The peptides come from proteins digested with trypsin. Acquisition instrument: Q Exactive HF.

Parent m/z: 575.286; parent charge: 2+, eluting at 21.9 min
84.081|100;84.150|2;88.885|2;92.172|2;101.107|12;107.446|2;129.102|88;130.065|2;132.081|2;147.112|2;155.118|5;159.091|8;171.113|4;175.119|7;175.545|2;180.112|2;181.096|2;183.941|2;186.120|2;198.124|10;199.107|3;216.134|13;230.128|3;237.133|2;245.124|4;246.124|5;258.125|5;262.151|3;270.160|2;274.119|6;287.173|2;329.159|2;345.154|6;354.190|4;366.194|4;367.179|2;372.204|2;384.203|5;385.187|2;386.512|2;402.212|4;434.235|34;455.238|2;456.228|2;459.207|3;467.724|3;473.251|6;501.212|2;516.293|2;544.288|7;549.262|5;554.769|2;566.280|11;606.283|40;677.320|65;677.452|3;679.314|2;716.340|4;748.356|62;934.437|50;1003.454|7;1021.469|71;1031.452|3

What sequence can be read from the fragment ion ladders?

The uncharged mass of the precursor at m/z 575.286 (2+) is 1148.557 Da.

Stepping through the y ions from the C-terminus, beginning from water plus a proton (19.018):
y1 175.119: +156.101 = R
y2 262.151: +87.032 = S
y4 434.235: +172.084 = a gap (could be A + T, in either order)
y5 549.262: +115.027 = D
y6 606.283: +57.021 = G
y7 677.320: +71.037 = A
y8 748.356: +71.036 = A
y9 934.437: +186.081 = W
y10 1021.469: +87.032 = S
From the final y ion to the full peptide (MH+): 128.10 = K

The b ions, taken from the N-terminus, build up from a proton (1.007):
b2 216.134: +215.127 = a gap (could be K + S, in either order)
b3 402.212: +186.078 = W
b4 473.251: +71.039 = A
b5 544.288: +71.037 = A
b7 716.340: +172.052 = a gap (could be D + G, in either order)

That gives KSWAAGD<172.084>SR; these steps do not settle the rest.

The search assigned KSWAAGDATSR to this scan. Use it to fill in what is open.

AT weighs 172.085, for the gap of 172.084.
Its calculated mass is 1148.557 Da, and the precursor gives 1148.557.

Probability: 0.99
Assignments:
Imm-K-17: 84.081
a_1: 101.107
Imm-W: 159.091
y_1: 175.119
b_2-18: 198.124
b_2-17: 199.107
b_2: 216.134
int. WA-28: 230.128
y_2-17: 245.124
int. SW-28: 246.124
int. WA: 258.125
y_2: 262.151
int. SW: 274.119
int. WAA: 329.159
int. SWA: 345.154
b_3-18: 384.203
b_3-17: 385.187
b_3: 402.212
y_4: 434.235
b_4-18: 455.238
b_4-17: 456.228
y_9-17^2: 459.207
y_9^2: 467.724
b_4: 473.251
a_5: 516.293
b_5: 544.288
y_5: 549.262
precursor-18^2: 566.280
y_6: 606.283
y_7: 677.320
b_7: 716.340
y_8: 748.356
y_9: 934.437
y_10-18: 1003.454
y_10: 1021.469